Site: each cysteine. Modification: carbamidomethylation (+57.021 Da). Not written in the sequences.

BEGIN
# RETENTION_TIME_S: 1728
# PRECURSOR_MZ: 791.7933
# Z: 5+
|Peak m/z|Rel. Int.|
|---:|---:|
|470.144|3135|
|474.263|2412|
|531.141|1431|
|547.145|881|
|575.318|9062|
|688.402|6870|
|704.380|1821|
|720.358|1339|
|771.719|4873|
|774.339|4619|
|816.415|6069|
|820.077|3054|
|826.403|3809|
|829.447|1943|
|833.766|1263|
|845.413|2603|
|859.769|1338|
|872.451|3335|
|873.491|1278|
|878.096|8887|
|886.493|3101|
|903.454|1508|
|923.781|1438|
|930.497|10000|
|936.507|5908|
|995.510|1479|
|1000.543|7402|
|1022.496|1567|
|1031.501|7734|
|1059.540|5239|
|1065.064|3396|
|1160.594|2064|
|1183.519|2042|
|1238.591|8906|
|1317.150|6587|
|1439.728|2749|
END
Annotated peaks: {"y4": 474.263, "y5 +T": 575.318, "y6 +L": 688.402, "y8 +GQ": 873.491, "y9 +G": 930.497, "y10 +E": 1059.540, "y11 +T": 1160.594, "b18^2": 1031.501, "b19^3 +P": 720.358, "b21^3 +PG": 771.719, "b22^2 +Y": 1238.591, "b24^3 +VG": 878.096, "b18-H2O^2": 1022.496}
Shortlist: {"LDMSEFMERHTVSKLIGSPPGYVGYTEGGQLTEAVR": 0.90}
Chemical formula: C173H272N46O56S2
Monoisotopic mass: 3953.9292 Da
Bonds covered: 12 of 35
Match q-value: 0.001
Measured neutral mass: 3953.930 Da

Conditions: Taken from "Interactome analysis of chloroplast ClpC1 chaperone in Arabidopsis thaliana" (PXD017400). The material is from Arabidopsis thaliana. In vivo substrate trapping of the chloroplast chaperone CLPC1 in Arabidopsis thaliana. Rosette leaf extracts from plants expressing STREPII-tagged CLPC1 wild type or a Walker B trap mutant were affinity purified and analysed by gel-slice LC-MS/MS to find enriched interactors. The sample: material: rosette leaf, StrepTactin affinity eluate. Digested with trypsin. Mass spectrometer: Q Exactive.